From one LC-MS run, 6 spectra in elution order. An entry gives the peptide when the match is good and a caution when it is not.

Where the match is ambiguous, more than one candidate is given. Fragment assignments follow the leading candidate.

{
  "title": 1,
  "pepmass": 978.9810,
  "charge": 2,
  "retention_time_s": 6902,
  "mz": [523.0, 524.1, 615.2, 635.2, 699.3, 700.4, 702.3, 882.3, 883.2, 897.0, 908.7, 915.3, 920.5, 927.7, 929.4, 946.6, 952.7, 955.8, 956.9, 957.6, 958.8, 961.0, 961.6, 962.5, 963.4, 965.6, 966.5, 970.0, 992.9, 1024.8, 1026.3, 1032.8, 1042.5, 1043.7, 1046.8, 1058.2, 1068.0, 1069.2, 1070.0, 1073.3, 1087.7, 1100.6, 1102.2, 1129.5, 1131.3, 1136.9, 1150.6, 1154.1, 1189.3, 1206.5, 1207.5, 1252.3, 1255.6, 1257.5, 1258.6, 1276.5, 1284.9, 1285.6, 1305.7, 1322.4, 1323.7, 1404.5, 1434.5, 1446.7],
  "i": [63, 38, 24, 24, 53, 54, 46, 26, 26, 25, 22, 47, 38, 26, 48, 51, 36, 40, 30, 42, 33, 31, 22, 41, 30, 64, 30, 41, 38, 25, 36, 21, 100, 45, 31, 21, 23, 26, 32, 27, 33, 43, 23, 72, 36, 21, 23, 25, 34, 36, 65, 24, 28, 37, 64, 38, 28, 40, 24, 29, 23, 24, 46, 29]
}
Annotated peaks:
ion	m/z
y5	702.3
y9	1042.5
y10 +S	1129.5
y11 +F	1276.5
y12 +Q	1404.5
b7	915.3
b9 +PG	1069.2
b11 +GE	1255.6
prec-H2O++	970.0
y9 M+1	1043.7
First choice: YFEIQFSPGGEPDGGK[TMT6plex] [medium, 75%]; or something unlisted [very low, 25%]

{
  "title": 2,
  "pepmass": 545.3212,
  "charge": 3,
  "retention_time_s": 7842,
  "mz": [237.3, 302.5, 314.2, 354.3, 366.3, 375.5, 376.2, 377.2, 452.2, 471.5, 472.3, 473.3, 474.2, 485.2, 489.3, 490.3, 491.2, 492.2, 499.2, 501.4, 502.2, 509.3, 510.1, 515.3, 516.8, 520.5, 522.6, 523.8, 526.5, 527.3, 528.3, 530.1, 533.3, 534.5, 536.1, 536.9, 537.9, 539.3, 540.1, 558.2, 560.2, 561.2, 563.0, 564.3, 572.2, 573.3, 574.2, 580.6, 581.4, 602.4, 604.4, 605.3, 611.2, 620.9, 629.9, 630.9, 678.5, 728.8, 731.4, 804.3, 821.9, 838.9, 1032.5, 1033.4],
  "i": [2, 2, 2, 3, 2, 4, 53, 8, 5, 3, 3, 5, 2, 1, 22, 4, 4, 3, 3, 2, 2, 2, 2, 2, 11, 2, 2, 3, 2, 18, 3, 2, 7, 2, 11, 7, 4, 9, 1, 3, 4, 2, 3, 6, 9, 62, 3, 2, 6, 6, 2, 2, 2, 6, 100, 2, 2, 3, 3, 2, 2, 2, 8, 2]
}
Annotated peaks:
ion	m/z
y1 +K[TMT6plex]	376.2
y2 +L	489.3
y3 +L	602.4
y4 +Q[Deamidated]	731.4
y6++ +TL	473.3
b6++	452.2
b7 +Q[Deamidated]	1032.5
b8++ +L	573.3
b9++ +L	629.9
y7++ or b7++	516.8
y8-H2O++ or y8-NH3++	572.2
prec-H2O+++	539.3
y1 M+1	377.2
y2 M+1	490.3
b7 M+1	1033.4
First choice: [TMT6plex]-DEQSTLQ[Deamidated]LLK[TMT6plex] [fairly high, 95%]
PTMs: a TMT 6/10/11-plex tag on the N-terminus, deamidation on Q7 and a TMT 6/10/11-plex tag on K10
Chemical formula: C66[13C]8H126N14[15N]2O24

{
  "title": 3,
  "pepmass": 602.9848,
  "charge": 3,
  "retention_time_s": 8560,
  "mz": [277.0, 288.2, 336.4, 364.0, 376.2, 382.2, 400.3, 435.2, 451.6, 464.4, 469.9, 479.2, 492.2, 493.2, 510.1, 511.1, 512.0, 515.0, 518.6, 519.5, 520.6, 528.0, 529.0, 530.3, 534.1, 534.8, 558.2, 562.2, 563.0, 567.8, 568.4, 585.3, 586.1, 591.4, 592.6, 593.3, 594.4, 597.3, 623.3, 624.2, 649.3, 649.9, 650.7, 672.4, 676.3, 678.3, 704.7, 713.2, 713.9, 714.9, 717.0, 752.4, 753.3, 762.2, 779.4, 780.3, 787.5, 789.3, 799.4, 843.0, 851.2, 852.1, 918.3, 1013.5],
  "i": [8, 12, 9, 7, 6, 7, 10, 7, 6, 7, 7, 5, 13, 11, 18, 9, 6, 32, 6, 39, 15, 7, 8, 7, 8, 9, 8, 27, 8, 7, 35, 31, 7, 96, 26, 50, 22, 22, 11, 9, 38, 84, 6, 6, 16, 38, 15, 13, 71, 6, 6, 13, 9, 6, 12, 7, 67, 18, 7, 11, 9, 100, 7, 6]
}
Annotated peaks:
ion	m/z
y3 +FES	382.2
y5 +GA	510.1
y6 +L	623.3
y8 +GV	779.4
b3 +[TMT6plex]-AQE	558.2
b5 +LQ	799.4
b7++ +QT	515.0
b10++ +GVL	649.3
b11++ +G	678.3
y4-H2O	435.2
y5-H2O	492.2
prec-H2O+++	597.3
y8 M+1	780.3
First choice: [TMT6plex]-AQELQQTGVLGAFES [fairly high, 90%]
PTMs: a TMT 6/10/11-plex tag on the N-terminus
Chemical formula: C76[13C]4H128N19[15N]O27
Specificity: one end was not made by the enzyme

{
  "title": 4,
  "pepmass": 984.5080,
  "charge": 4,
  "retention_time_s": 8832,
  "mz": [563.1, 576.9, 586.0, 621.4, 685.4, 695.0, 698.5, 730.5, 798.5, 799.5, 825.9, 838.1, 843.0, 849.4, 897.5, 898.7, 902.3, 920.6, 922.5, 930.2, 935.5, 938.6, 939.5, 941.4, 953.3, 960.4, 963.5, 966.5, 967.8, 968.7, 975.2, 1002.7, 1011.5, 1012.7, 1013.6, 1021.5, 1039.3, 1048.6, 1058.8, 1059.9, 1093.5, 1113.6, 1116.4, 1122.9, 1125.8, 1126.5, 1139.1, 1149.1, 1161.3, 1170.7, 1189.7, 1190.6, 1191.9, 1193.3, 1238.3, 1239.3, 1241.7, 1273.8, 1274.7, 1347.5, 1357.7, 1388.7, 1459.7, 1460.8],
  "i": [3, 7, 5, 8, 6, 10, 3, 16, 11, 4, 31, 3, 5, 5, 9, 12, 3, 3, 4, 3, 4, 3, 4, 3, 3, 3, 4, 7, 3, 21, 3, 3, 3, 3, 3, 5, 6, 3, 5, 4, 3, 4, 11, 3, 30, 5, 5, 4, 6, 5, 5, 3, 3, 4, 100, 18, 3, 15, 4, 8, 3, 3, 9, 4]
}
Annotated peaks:
ion	m/z
y6	698.5
y18++	963.5
y21++ +PQV	1125.8
y23++ +GA	1189.7
y24++ +P	1238.3
y24+++	825.9
y25++ +A	1273.8
y26+++ +M[Oxidation]	898.7
b4	685.4
b5 +I	798.5
b6 +V	897.5
b7 +D	1012.7
b8 +T	1113.6
b9 +G	1170.7
b10 +A	1241.7
b11 +M[Oxidation]	1388.7
b11++	695.0
b12 +A	1459.7
b12++	730.5
b12 M+1	1460.8
First choice: [TMT6plex]-QVEVIVDTGAM[Oxidation]APGAPQVQAEEAELTVEAGHTATLR selected as M+1 [fairly high, 90%]
PTMs: a TMT 6/10/11-plex tag on the N-terminus and oxidation on M11
Chemical formula: C165[13C]4H278N45[15N]O59S

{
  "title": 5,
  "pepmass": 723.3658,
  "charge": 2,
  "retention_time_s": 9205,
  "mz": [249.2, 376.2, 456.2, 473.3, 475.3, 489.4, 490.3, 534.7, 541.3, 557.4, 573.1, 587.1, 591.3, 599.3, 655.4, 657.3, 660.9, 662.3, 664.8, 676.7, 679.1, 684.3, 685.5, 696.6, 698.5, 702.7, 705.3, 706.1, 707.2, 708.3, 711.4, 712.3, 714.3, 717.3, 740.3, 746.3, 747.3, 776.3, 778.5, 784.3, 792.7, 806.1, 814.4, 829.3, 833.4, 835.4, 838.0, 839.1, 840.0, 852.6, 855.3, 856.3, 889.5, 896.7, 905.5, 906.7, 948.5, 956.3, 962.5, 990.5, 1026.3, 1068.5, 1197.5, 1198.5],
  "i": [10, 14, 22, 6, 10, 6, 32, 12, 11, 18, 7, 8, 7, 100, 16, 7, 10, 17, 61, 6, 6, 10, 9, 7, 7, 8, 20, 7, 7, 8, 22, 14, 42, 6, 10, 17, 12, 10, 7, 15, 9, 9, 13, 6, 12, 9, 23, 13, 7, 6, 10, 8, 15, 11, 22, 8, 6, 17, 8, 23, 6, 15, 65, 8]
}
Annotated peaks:
ion	m/z
y2 +MV	249.2
y4 +YE	541.3
y6 +NQ[Deamidated]	784.3
y7 +A	855.3
y8 +T	956.3
b2 +[TMT6plex]-FI	490.3
b3 +T	591.3
b4 +A	662.3
b5 +N	776.3
b6 +Q[Deamidated]	905.5
b7 +Y	1068.5
b8 +E	1197.5
prec-H2O++	714.3
b8 M+1	1198.5
First choice: [TMT6plex]-FITANQ[Deamidated]YEMV [fairly high, 85%]; or [TMT6plex]-FITAN[Deamidated]QYEMV [very low, 15%]
PTMs: a TMT 6/10/11-plex tag on the N-terminus and deamidation on Q6
Chemical formula: C63[13C]4H101N12[15N]O20S

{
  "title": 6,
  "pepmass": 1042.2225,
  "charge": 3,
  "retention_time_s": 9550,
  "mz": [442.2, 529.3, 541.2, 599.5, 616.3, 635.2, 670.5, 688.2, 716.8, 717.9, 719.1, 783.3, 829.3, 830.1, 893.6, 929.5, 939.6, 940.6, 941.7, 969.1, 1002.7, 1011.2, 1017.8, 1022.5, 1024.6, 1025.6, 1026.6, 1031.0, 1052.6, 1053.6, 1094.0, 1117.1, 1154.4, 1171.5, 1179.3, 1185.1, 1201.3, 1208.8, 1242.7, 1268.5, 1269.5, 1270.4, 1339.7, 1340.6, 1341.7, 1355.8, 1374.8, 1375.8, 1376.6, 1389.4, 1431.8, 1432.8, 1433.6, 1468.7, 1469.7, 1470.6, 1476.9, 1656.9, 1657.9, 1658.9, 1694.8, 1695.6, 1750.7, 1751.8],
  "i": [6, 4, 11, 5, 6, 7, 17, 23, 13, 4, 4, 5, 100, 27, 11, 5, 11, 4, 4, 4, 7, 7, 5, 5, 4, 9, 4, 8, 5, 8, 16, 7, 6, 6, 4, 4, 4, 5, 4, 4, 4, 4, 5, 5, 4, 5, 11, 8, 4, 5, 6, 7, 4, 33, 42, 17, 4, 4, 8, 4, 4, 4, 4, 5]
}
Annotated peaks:
ion	m/z
y4	529.3
y8	939.6
y9 +L	1052.6
y12 +PPQ	1374.8
y12++	688.2
y13 +G	1431.8
y13++	716.8
y16 +PGA	1656.9
y16++	829.3
y17++ +E	893.6
b3 +[TMT6plex]-EQE	616.3
b7	1025.6
b10 +N[Deamidated]GA	1268.5
b11 +A	1339.7
b11++	670.5
b12 +E	1468.7
b16	1750.7
b20++	1094.0
y8 M+1	940.6
b7 M+1	1026.6
b11 M+1	1340.6
y12 M+1	1375.8
y13 M+1	1432.8
b16 M+1	1751.8
First choice: [TMT6plex]-EQEPAQLN[Deamidated]GAAEPGAGPPQLPEALLLQR [medium, 80%]; or [TMT6plex]-EQEPAQ[Deamidated]LNGAAEPGAGPPQLPEALLLQR [very low, 10%]; or something unlisted [very low, 10%]

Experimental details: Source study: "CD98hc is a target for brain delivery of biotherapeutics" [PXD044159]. Sample species: Homo sapiens. Brain capillaries lysed in DDM buffer, sonicated, reduced/alkylated, TCA-precipitated, LysC/trypsin digested, TMT 10-plex labelled, pooled, high-pH reversed-phase fractionated into 8 fractions; LC-MS2/MS3 on Orbitrap Fusion. The digest was prepared with trypsin. Data were collected with CID fragmentation on Orbitrap Fusion. The fragment scans are low resolution (about ±0.5 m/z).